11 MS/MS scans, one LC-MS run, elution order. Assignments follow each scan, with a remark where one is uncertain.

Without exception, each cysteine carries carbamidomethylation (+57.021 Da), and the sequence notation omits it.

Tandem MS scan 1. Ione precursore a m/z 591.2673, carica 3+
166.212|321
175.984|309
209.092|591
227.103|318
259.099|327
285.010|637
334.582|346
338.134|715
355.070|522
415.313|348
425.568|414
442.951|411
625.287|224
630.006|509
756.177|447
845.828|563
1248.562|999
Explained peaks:
1248.562: y11
227.103: b2
209.092: b2-H2O
338.134: b3-H2O
Candidate: EPEAPPEDKESESEAK
Confidence in the match: 0.60
Precursor neutral mass: 1770.780 Da

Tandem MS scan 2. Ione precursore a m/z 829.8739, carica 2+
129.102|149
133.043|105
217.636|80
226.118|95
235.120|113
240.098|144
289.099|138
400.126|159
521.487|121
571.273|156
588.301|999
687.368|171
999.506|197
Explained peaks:
588.301: y5
687.368: y6
999.506: y9
129.102: y1-H2O
571.273: y5-NH3
240.098: b2-H2O
400.126: b3-H2O
289.099: internal QC
133.043: immonium C(cam)
Candidate: EQCQNPSQVPTENK
Confidence in the match: 0.60
Precursor neutral mass: 1657.733 Da

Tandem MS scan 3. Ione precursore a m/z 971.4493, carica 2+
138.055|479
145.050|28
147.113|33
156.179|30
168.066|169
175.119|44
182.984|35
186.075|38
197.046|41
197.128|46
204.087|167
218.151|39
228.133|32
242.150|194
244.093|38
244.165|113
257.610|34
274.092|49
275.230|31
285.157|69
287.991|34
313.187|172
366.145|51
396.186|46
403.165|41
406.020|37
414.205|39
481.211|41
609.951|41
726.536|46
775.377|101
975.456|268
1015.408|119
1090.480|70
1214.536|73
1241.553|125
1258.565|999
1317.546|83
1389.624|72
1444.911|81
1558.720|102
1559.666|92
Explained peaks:
147.113: y1
244.165: y2
775.377: y6
975.456: y8
1090.480: y9
1258.565: y11
242.150: b3
313.187: b4
1241.553: y11-NH3
244.093: internal DQ
Candidate: AAVAAGDQPADAEMRDEPK
Confidence in the match: 0.90
Precursor neutral mass: 1940.884 Da

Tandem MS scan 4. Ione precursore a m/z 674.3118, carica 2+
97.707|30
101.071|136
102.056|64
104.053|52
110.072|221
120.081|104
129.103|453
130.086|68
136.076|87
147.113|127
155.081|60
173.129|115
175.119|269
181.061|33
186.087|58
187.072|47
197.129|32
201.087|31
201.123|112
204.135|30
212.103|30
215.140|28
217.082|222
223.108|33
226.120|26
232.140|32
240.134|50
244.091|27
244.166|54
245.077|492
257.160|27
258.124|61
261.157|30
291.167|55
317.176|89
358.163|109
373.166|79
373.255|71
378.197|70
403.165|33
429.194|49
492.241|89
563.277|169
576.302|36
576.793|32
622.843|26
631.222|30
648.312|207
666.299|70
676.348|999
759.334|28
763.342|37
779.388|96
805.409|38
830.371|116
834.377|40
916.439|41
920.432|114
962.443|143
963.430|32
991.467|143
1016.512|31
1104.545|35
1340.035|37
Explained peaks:
175.119: y1
648.312: y6
763.342: y7
834.377: y8
962.443: y10
258.124: b2
373.166: y7-H2O^2
101.071: immonium Q
104.053: immonium M
Candidate: AWQGAADGGLMDR
Confidence in the match: 0.90
Precursor neutral mass: 1346.609 Da

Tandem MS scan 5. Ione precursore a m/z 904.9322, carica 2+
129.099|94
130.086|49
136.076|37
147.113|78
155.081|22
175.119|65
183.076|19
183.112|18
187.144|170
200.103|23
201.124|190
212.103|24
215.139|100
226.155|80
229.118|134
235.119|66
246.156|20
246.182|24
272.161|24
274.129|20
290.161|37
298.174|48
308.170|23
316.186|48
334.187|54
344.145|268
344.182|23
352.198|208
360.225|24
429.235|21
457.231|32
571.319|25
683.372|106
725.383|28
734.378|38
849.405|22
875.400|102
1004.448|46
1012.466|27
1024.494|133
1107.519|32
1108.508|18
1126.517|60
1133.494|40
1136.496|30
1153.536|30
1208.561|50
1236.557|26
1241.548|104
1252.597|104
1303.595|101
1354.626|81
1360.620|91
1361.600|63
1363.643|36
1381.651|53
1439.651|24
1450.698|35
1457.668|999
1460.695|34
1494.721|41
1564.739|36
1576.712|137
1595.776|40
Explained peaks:
175.119: y1
875.400: y7
1004.448: y8
1133.494: y9
1303.595: y11
1360.620: y12
1457.668: y13
215.139: b2
352.198: b3
1439.651: y13-H2O
1576.712: y14-H2O
334.187: b3-H2O
187.144: a2
155.081: internal PG
212.103: internal PGG
235.119: internal HP
136.076: immonium Y
Candidate: TLHPGGLEEGGYFFER
Confidence in the match: 0.99
Precursor neutral mass: 1807.850 Da

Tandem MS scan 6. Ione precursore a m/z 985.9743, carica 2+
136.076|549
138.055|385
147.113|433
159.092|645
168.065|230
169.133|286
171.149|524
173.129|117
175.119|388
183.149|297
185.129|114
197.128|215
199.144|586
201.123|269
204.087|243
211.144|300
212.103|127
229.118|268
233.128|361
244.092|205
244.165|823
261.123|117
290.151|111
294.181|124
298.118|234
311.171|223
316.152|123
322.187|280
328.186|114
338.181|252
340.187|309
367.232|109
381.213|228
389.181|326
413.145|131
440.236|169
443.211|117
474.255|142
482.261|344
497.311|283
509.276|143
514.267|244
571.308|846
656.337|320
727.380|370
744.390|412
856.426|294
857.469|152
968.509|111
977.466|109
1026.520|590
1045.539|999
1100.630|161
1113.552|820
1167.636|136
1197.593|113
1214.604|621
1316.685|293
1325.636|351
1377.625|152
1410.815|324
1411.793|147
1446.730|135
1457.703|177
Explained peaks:
147.113: y1
294.181: y2
381.213: y3
509.276: y4
656.337: y5
727.380: y6
856.426: y7
1026.520: y9
1113.552: y10
1214.604: y11
1457.703: y13
199.144: b2
328.186: b3
514.267: b4
1197.593: y11-NH3
1325.636: y12-NH3
171.149: a2
977.466: p-NH3^2
159.092: immonium W
Candidate: VVEWDQTSGLEAFQSFK
Confidence in the match: 0.99
Precursor neutral mass: 1969.934 Da

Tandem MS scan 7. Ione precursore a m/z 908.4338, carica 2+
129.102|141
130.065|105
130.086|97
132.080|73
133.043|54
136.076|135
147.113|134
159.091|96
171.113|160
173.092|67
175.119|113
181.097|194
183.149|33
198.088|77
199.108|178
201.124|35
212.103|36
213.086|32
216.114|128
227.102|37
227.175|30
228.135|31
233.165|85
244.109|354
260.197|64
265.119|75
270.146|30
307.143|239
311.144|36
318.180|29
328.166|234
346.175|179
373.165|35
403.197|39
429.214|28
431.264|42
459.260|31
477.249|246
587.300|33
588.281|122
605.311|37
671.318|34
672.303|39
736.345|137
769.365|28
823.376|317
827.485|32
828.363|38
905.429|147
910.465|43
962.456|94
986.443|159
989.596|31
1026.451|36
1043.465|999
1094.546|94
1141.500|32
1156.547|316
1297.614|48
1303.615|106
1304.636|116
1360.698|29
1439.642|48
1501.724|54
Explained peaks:
147.113: y1
307.143: y2
477.249: y4
605.311: y5
736.345: y6
823.376: y7
986.443: y8
1043.465: y9
1156.547: y10
1303.615: y11
1501.724: y13
244.109: b2
129.102: y1-H2O
130.086: y1-NH3
403.197: y3-NH3
588.281: y5-NH3
216.114: a2
171.113: internal IG
181.097: internal PT-H2O
199.108: internal PT
270.146: internal APT
318.180: internal FIG
328.166: internal PTF-H2O
346.175: internal PTF
459.260: internal PTFI
133.043: immonium C(cam)
136.076: immonium Y
159.091: immonium W
Candidate: GWAPTFIGYSMQGLCK
Confidence in the match: 0.99
Precursor neutral mass: 1814.853 Da

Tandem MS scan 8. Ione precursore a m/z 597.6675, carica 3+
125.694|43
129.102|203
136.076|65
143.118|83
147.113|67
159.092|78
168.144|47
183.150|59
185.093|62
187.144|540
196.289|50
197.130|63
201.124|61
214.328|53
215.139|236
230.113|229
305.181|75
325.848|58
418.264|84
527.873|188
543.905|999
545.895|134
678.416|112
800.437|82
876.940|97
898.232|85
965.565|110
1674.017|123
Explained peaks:
147.113: y1
305.181: y3
418.264: y4
678.416: y6
965.565: y9
215.139: b2
129.102: y1-H2O
201.124: y4-NH3^2
197.130: b2-H2O
187.144: a2
Candidate: TLASLNPESSLFIIASK
Confidence in the match: 0.90
Precursor neutral mass: 1789.981 Da

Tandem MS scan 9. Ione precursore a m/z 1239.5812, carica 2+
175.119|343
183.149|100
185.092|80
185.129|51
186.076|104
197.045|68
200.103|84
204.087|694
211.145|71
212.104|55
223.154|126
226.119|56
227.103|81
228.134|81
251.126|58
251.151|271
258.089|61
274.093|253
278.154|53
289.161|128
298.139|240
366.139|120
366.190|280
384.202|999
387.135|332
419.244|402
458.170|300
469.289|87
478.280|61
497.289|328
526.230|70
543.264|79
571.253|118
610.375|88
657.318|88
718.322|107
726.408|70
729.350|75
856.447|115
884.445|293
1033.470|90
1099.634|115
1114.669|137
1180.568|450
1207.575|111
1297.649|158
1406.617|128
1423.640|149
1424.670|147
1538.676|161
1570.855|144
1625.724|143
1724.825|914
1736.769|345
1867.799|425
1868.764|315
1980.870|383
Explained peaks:
175.119: y1
419.244: y3
1180.568: y9
1423.640: y11
1538.676: y12
1625.724: y13
1868.764: y15
384.202: b3
497.289: b4
610.375: b5
1406.617: y11-NH3
1736.769: y14-NH3
366.190: b3-H2O
469.289: a4
Candidate: FVHLLDQSDQDFQEELDLMR
Confidence in the match: 0.90
Precursor neutral mass: 2477.148 Da

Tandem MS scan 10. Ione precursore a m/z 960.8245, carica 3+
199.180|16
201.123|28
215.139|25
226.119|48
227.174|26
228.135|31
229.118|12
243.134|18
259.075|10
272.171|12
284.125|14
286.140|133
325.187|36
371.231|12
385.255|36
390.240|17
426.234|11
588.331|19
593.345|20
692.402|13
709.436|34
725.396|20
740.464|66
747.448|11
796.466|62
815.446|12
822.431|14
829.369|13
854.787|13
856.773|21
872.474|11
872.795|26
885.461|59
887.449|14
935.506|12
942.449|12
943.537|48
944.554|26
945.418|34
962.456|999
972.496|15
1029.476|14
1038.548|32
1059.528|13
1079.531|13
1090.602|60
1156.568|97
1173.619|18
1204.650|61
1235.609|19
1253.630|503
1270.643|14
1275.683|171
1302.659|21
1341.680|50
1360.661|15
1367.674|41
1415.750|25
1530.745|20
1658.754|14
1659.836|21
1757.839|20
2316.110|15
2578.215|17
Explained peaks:
588.331: y4
885.461: y7
972.496: y8
1059.528: y9
1156.568: y10
1253.630: y11
1367.674: y12
1530.745: y13
1757.839: y15
1079.531: y18^2
286.140: b3
1235.609: y11-H2O
325.187: internal PQV
426.234: internal PQVT
725.396: internal PQVTWI
Candidate: GLDLPQVTWIVQYNPPSSPAEYIHR
Confidence in the match: 0.90
Precursor neutral mass: 2879.452 Da

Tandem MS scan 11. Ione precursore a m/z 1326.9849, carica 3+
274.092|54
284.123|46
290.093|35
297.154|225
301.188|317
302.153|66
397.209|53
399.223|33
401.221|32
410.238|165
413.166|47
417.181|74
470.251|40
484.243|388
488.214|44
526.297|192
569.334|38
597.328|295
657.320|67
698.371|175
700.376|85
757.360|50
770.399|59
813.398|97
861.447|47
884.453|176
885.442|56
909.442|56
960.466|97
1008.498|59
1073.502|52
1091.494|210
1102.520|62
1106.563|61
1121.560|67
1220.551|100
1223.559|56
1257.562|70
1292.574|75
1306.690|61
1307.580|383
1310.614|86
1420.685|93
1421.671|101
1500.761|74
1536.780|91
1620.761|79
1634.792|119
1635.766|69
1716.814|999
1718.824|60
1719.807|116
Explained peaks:
397.209: y3
484.243: y4
597.328: y5
698.371: y6
813.398: y7
960.466: y8
1091.494: y9
1220.551: y10
1307.580: y11
1716.814: y15
909.442: y16^2
302.153: b3
401.221: b4
700.376: b7
1073.502: y9-H2O
1106.563: b11-H2O
284.123: internal PAD
297.154: internal PAQ
399.223: internal VDAL
410.238: internal PAQI
413.166: internal PADE
417.181: internal MAVD
Candidate: VMAVDALVTSHPLTTPADEVNTPAQISEMFDTISYSK
Confidence in the match: 0.90
Precursor neutral mass: 3977.933 Da

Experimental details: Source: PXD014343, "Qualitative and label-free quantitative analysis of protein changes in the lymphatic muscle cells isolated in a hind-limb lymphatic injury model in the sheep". The sample comes from Ovis aries. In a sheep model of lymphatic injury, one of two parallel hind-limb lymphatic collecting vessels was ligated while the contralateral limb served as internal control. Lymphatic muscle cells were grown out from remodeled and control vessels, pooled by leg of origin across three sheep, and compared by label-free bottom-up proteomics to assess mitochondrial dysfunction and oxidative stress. Digestion protease: trypsin. Run on Q Exactive.